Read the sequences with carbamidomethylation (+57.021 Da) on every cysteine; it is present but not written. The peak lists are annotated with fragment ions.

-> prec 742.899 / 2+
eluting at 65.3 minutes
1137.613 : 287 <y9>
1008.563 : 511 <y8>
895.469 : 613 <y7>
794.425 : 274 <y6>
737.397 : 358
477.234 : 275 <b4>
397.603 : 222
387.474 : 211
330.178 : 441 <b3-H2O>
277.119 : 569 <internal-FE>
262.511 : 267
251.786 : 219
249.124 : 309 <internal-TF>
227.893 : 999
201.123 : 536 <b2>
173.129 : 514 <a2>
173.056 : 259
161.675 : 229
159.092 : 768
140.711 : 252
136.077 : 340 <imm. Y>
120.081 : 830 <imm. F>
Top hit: VTFELTYEELLK
Confidence: 90%
Modifications: none
Backbone bonds with an ion: 5 of 11
Taxon: Homo sapiens
Precursor neutral mass: 1483.783 Da
Residues whose order the peaks leave open: V1-T2, Y7-K12

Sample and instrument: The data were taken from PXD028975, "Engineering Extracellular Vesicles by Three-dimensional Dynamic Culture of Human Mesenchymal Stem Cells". Sample from Homo sapiens. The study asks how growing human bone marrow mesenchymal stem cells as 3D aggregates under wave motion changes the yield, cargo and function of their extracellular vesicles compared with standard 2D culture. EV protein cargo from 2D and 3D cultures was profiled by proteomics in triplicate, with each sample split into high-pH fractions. Sample details: strain: primary bone marrow mesenchymal stem cells; material: extracellular vesicles from conditioned medium; treatment: 3D dynamic aggregate culture; medium: alpha-MEM with 10% EV-depleted fetal bovine serum; extract: PEG precipitation, S-trap digest, high pH reversed-phase fractionation. Proteolysis was carried out with trypsin. These spectra were measured on Q Exactive HF.